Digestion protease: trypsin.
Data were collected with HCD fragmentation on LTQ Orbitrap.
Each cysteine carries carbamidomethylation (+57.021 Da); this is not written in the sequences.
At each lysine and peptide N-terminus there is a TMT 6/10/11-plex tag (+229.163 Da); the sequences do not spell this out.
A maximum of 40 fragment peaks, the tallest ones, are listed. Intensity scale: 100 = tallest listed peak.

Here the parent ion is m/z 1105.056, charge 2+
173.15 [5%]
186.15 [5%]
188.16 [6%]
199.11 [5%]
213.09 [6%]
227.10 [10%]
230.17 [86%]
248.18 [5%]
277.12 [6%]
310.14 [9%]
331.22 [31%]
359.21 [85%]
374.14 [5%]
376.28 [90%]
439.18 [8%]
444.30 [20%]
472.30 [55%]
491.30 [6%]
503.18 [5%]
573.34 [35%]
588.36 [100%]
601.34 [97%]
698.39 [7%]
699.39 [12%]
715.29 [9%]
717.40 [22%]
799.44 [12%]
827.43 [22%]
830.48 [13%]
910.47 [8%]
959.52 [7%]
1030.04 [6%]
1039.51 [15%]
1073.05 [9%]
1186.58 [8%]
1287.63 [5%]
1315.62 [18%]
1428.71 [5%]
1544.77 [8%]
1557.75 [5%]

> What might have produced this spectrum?
ELEPEM[+15.9949]EFEIEPDK
Posterior probability: 0.99

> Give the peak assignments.
376.28 y1, 491.30 y2, 588.36 y3, 717.40 y4, 830.48 y5, 959.52 y6, 359.21 b1, 472.30 b2, 601.34 b3, 698.39 b4, 827.43 b5, 699.39 y4-H2O, 1544.77 y11-CH4SO, 910.47 b6-CH4SO, 1039.51 b7-CH4SO, 1186.58 b8-CH4SO, 1315.62 b9-CH4SO, 1428.71 b10-CH4SO, 1557.75 b11-CH4SO, 331.22 a1, 444.30 a2, 573.34 a3, 799.44 a5, 1073.05 prec-CH4SO++, 199.11 internal EP-CO, 213.09 internal PD, 227.10 internal EP, 277.12 internal EF, 374.14 internal PEM[+15.9949], 503.18 internal EPEM[+15.9949], 230.17 intact tag

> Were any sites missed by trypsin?
There are none.